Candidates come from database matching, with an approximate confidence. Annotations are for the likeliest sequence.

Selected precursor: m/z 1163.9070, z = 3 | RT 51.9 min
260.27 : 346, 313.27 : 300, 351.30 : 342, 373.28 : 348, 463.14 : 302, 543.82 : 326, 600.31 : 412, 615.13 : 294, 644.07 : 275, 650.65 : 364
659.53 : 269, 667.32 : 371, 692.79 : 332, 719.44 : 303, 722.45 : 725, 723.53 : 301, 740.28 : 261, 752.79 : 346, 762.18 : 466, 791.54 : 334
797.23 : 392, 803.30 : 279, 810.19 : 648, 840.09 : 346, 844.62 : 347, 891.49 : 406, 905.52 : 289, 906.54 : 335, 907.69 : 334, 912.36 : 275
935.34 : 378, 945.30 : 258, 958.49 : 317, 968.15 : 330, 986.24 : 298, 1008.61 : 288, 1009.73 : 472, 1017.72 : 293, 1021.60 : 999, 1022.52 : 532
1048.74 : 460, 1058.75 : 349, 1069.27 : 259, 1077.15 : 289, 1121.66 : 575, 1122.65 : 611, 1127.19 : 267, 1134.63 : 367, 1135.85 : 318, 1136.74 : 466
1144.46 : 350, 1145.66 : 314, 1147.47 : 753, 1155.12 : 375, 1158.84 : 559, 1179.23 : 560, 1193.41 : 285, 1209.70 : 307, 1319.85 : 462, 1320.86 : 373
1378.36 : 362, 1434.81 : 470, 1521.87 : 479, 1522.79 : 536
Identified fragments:
y2	260.27
y3	373.28
b6	719.44
y6	722.45
y6 isotope	723.53
b15^2	797.23
y8	906.54
b9	1008.61
y9	1021.60
y9 isotope	1022.52
y20-NH3^2	1069.27
b20-H2O^2	1077.15
b10	1121.66
y10	1134.63
y12	1319.85
y12 isotope	1320.86
y13	1434.81
y14 or b14	1521.87
Call: KYLLNSSTTINTANADM[Oxidation]NSDNAIDAIDYALLK 0.99
PTMs: oxidation on M17; Formula: C149H241N39O55S; Mass error: +0.3 ppm; Share of listed intensity explained: 31%; Bond coverage: 12 of 31; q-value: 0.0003; Organism: Ruminiclostridium cellulolyticum; Precursor neutral mass: 3488.699 Da; Residues whose order the peaks leave open: K1-S6, S7-T9, N11-A15, D16-S19, N21-A22, A25-I26, D27-A29, L31-K32

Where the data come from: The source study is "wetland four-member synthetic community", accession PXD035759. Enzyme used for proteolysis: trypsin. The mass spectrometer used was LTQ Orbitrap Elite, with HCD as the fragmentation method. Fragment tolerance: 0.5 m/z.